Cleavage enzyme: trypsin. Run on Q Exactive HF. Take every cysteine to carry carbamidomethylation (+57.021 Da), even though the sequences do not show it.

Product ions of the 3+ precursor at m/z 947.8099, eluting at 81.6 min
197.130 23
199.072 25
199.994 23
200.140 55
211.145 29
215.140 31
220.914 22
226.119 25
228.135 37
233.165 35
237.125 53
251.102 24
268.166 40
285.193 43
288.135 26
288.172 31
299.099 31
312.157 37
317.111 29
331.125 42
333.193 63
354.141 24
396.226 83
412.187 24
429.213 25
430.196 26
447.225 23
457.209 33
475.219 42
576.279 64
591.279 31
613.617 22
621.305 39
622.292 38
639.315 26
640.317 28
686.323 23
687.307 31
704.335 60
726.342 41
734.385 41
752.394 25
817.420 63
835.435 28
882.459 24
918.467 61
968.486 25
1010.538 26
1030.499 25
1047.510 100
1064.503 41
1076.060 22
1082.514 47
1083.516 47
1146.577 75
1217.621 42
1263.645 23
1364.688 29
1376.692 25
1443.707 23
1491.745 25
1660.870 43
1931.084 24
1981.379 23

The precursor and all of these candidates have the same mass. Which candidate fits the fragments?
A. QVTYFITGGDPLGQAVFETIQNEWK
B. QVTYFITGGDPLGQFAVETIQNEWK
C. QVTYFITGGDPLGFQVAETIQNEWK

Option B, QVTYFITGGDPLGQFAVETIQNEWK.

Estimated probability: 99%
Interpreted peaks: {"y2": 333.193, "y4": 576.279, "y5": 704.335, "y6": 817.420, "y7": 918.467, "y8": 1047.510, "y9": 1146.577, "y10": 1217.621, "y11": 1364.688, "b2": 228.135, "b5": 639.315, "b6": 752.394, "b10": 1082.514, "y5-H2O": 686.323, "y5-NH3": 687.307, "y8-NH3": 1030.499, "b3-NH3": 312.157, "b4-NH3": 475.219, "b5-H2O": 621.305, "b5-NH3": 622.292, "b6-H2O": 734.385, "b7-H2O": 835.435, "b10-H2O": 1064.503, "a2": 200.140, "IT-H2O internal": 197.130, "PL internal": 211.145, "IT internal": 215.140, "PLG internal": 268.166, "TGGD internal": 331.125, "PLGQ internal": 396.226, "TYF internal": 412.187, "FAVE internal": 447.225, "b10 13C": 1083.516}